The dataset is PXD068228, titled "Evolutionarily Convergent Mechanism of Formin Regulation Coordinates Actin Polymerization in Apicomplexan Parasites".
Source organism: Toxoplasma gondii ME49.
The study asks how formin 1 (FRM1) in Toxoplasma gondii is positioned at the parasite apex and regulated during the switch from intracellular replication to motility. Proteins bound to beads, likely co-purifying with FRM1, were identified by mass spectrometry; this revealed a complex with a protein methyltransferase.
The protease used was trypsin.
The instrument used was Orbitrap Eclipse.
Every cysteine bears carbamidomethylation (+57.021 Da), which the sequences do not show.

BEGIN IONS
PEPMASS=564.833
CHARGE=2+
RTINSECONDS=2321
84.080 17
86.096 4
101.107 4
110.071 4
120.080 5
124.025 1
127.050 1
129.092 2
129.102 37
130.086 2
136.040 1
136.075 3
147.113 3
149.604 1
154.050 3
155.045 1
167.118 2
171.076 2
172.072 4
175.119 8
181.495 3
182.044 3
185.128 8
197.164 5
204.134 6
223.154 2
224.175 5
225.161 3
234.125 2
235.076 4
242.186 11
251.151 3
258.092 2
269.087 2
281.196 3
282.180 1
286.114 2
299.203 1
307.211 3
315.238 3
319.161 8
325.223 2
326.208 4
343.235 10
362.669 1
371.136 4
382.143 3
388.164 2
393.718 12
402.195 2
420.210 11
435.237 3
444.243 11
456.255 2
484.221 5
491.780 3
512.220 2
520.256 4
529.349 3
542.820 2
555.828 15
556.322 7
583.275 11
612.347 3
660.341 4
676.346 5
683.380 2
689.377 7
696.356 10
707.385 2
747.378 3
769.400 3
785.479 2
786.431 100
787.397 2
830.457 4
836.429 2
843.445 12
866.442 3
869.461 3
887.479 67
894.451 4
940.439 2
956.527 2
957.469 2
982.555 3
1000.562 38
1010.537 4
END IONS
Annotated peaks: 175.119 y1 +R, 529.349 y4 +QLL, 689.377 y5 +C, 786.431 y6 +P, 393.718 y6^2+, 887.479 y7 +T, 444.243 y7^2+, 1000.562 y8 +L, 242.186 b2 +KL, 343.235 b3 +T, 769.400 y6-NH3, 869.461 y7-H2O, 435.237 y7-H2O^2+, 982.555 y8-H2O, 491.780 y8-H2O^2+, 224.175 b2-H2O, 225.161 b2-NH3, 325.223 b3-H2O, 326.208 b3-NH3, 101.107 a1, 315.238 a3, 555.828 parent-H2O^2+, 556.322 parent-NH3^2+, 258.092 PC internal, 84.080 imm. K-NH3, 86.096 imm. L/I
Candidates:
1. KLTPCQLLR (0.99)
Formula: C49H89N15O13S; Calculated monoisotopic mass: 1127.6485 Da; Share of listed intensity explained: 59%; Bond coverage: 6 of 8; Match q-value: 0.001; Source protein: Helicase associated domain (Ha2) protein (TGME49_318440, A0A125YMN8); Position in protein: 884-892; Protein's organism: Toxoplasma gondii; Measured neutral mass: 1127.651 Da